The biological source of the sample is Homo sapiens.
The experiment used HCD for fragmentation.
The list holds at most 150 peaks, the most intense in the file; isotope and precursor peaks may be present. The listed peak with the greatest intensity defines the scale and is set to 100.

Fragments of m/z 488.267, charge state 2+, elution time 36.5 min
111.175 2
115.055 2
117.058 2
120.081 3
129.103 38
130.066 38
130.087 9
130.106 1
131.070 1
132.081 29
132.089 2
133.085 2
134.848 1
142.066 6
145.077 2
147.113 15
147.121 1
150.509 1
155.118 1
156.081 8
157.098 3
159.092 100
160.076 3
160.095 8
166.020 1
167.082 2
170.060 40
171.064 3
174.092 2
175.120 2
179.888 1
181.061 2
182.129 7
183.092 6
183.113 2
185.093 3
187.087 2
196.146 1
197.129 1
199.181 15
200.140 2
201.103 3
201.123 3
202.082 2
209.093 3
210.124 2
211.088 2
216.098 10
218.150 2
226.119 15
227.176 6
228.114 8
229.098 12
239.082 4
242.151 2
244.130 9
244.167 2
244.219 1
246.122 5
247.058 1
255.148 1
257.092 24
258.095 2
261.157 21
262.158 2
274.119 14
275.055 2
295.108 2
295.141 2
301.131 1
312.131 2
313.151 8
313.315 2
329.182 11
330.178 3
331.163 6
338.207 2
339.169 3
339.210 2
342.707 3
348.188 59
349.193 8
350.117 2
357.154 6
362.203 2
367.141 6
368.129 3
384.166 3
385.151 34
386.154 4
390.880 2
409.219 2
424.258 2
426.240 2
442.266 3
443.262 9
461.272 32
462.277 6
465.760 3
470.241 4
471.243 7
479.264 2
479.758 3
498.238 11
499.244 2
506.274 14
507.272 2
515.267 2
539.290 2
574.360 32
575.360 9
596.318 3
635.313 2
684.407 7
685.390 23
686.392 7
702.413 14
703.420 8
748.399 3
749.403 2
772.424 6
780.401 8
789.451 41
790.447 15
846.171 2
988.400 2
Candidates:
  WSQLLSNK	99%
Molecular formula: C44H70N12O13
Calculated monoisotopic mass: 974.5185 Da
Intensity explained: 63%
Bonds covered: 7 of 7
Protein match: Kinesin-like protein KIF6 (KIF6, Q6ZMV9)
Protein positions: 719-726
Taxon: Homo sapiens
Residues whose order the peaks leave open: none
Ions assigned: 129.103 (y1-H2O), 130.087 (y1-NH3), 130.106 (y1-H2O isotope), 147.113 (y1), 159.092 (W immonium), 160.095 (W immonium isotope), 183.113 (int. LS-H2O), 199.181 (int. LL-CO), 201.123 (int. LS), 202.082 (int. SN), 216.098 (int. SQ), 227.176 (int. LL), 242.151 (int. QL), 244.130 (y2-NH3), 246.122 (a2), 261.157 (y2), 262.158 (y2 isotope), 274.119 (b2), 329.182 (int. SQL), 330.178 (y3-H2O), 331.163 (y3-NH3), 342.707 (y6-H2O(2+)), 348.188 (y3), 349.193 (y3 isotope), 384.166 (b3-H2O), 385.151 (b3-NH3), 386.154 (b3-NH3 isotope), 442.266 (int. SQLL), 443.262 (y4-H2O), 461.272 (y4), 462.277 (y4 isotope), 479.264 (precursor-H2O(2+)), 479.758 (precursor-NH3(2+)), 498.238 (b4-NH3), 499.244 (b4-NH3 isotope), 515.267 (b4), 574.360 (y5), 575.360 (y5 isotope), 684.407 (y6-H2O), 685.390 (y6-NH3), 686.392 (y6-NH3 isotope), 702.413 (y6), 703.420 (y6 isotope), 772.424 (y7-NH3), 789.451 (y7), 790.447 (y7 isotope)